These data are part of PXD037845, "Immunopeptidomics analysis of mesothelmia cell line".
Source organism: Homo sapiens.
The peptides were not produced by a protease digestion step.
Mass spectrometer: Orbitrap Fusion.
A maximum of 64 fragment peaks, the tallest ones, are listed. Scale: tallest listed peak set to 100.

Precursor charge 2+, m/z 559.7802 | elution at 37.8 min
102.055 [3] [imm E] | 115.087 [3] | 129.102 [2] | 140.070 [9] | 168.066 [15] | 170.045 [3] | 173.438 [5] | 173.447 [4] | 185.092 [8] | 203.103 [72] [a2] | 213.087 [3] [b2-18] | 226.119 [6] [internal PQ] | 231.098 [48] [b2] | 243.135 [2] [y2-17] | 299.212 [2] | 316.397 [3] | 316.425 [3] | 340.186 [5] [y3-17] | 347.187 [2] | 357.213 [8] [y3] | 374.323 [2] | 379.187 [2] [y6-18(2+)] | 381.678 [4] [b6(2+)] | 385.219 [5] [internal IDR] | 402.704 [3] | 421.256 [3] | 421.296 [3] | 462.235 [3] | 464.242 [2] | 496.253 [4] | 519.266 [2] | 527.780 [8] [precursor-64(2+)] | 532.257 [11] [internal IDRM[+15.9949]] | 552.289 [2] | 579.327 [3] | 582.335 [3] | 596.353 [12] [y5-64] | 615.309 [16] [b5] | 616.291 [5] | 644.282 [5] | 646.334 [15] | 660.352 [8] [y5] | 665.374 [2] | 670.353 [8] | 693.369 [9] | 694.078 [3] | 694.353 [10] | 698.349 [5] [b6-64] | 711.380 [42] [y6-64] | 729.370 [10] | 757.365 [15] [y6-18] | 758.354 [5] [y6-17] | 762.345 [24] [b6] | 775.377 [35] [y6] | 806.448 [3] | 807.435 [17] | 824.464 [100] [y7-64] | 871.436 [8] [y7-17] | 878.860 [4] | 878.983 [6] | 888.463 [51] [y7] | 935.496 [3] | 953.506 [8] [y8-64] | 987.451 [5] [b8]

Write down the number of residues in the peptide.
The peptide has 9 residues.

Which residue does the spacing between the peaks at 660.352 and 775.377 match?
That is a gap of 115.025, so it matches aspartate (D) (residue mass 115.027).

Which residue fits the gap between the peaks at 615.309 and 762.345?
Gap of 147.036 observed, consistent with residue mass 147.035 for methionine (M) with oxidation.

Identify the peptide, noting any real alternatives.
TEIDRM[+15.9949]PQL (99%)

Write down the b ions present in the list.
b2, b5, b6 and b8.

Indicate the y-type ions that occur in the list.
y3, y5, y6 and y7.